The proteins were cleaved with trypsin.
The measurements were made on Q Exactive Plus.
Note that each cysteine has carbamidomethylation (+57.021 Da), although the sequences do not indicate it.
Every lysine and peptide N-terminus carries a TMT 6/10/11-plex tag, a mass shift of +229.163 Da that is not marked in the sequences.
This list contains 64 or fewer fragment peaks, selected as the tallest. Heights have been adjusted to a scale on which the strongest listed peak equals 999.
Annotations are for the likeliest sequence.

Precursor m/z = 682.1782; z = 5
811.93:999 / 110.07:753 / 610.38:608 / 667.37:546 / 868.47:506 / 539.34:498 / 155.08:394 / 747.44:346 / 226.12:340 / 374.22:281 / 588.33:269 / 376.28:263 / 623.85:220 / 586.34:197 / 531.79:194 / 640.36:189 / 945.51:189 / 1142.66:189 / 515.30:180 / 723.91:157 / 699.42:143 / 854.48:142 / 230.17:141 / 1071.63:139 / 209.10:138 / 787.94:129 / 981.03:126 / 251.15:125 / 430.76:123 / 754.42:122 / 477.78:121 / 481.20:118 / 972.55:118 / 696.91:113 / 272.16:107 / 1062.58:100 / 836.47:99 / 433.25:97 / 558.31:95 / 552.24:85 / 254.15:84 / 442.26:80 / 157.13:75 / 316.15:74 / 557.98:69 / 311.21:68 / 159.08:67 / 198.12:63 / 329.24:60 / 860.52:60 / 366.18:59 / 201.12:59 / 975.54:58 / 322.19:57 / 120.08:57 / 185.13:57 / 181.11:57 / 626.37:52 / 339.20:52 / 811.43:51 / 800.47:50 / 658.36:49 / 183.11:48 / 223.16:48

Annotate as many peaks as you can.
110.07  immonium H
155.08  internal PG
157.13  internal AL-28
159.08  internal SA
181.11  internal AH-28
183.11  internal LS-18
185.13  internal AL
201.12  internal LS
209.10  internal AH
223.16  internal HL-28
226.12  internal PGA
230.17  whole tag
251.15  internal HL
254.15  internal TAV-18
272.16  internal TAV
316.15  internal LSD
322.19  internal AHL
329.24  b1
339.20  internal LPGA
366.18  internal HLD
374.22  y4(2+)
376.28  y1
430.76  y5(2+)
481.20  internal HLDD
515.30  b3
531.79  y7(2+)
539.34  y2
557.98  y14(3+)
558.31  y14(3+) 13C
586.34  b4
588.33  y8(2+)
610.38  y3
623.85  y9(2+)
640.36  b11(2+)
658.36  y10-18(2+)
667.37  y10(2+)
696.91  b12(2+)
699.42  b5
723.91  y11(2+)
747.44  y4
754.42  b13(2+)
787.94  y13(2+)
800.47  b6
811.93  b14(2+)
836.47  y14(2+)
860.52  y5
868.47  b15(2+)
945.51  b17(2+)
972.55  b8
975.54  y6
981.03  b18(2+)
1062.58  y7
1071.63  b9
1142.66  b10

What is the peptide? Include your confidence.
VADALTTAVAHLDDLPGALSALSDLHAYK
Match probability: 99%
Competing matches: -

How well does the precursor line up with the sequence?
The expected m/z is 682.1783, making the error -0.1 ppm.

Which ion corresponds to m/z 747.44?
m/z 747.44 is labelled y4, which refers to the last 4 residues (HAYK), charge 1+.

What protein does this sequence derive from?
Hemoglobin subunit alpha (HBA, P60529), residues 62 to 90 (not unique: other genes encoding it, 7).